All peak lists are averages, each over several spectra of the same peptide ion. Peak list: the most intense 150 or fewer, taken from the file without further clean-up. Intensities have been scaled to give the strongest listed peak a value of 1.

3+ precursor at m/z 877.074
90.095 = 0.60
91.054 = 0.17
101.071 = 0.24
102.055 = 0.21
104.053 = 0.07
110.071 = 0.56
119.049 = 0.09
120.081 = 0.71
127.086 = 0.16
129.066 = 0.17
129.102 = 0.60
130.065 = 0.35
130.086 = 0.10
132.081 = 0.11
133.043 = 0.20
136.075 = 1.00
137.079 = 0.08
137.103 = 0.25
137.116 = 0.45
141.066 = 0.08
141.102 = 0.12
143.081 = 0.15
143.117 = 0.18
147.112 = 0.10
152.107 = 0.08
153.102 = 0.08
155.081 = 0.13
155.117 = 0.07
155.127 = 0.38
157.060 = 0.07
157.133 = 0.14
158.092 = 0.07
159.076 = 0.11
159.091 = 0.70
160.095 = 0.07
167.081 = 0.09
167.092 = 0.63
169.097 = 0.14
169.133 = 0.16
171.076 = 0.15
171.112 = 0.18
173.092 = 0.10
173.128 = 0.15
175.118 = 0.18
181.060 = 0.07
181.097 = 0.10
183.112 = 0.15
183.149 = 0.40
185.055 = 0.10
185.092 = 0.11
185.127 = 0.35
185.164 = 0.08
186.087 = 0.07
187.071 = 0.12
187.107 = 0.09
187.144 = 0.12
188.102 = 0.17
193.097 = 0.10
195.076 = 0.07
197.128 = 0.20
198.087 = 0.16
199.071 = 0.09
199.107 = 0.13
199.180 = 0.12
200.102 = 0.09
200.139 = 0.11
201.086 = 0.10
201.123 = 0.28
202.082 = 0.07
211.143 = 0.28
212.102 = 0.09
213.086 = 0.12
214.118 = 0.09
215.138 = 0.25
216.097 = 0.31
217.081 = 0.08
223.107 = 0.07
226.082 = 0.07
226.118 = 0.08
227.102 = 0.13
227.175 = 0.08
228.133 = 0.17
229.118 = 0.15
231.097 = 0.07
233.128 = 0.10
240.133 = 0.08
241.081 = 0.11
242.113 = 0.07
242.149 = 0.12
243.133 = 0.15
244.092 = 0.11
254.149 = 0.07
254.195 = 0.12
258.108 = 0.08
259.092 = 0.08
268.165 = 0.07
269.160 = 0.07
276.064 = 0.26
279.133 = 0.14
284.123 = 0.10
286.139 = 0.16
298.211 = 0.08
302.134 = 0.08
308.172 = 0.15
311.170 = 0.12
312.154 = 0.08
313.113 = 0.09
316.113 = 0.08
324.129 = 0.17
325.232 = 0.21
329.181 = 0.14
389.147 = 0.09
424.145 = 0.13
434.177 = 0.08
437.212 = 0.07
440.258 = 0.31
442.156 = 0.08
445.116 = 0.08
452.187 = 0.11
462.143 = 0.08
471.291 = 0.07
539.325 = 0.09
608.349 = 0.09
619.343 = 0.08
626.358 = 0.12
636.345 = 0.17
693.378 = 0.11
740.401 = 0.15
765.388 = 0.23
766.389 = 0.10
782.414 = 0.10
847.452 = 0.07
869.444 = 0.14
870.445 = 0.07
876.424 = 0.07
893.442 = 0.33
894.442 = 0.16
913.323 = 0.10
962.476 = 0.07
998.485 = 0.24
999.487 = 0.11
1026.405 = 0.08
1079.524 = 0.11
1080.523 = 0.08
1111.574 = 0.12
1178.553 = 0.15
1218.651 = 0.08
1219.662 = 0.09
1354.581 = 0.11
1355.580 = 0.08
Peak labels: 1178.553 y19^2, 187.107 y1-H2O, 619.343 b5-H2O, 101.071 imm. Q, 102.055 imm. E, 110.071 imm. H, 133.043 imm. C(cam), 159.091 imm. W, 160.095 imm. W M+1
Ranked matches:
1) (cm)-NTLLHEQWC(cam)DLLEENSVDAVK(cm) (60%)

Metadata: Taxon: Escherichia coli. The data were collected using HCD fragmentation.